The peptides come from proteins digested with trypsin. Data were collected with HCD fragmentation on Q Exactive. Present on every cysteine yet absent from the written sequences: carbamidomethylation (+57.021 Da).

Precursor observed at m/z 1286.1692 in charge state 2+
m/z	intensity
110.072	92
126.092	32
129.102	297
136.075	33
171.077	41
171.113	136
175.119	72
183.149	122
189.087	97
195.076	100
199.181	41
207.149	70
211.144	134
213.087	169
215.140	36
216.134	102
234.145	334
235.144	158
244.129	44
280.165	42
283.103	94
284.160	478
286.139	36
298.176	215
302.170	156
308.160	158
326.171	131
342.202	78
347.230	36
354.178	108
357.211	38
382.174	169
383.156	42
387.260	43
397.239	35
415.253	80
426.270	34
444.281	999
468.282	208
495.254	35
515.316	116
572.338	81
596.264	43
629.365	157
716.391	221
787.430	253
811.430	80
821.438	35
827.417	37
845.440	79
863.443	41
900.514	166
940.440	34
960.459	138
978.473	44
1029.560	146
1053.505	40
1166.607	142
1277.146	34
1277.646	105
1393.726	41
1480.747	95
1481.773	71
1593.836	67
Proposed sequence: no confident match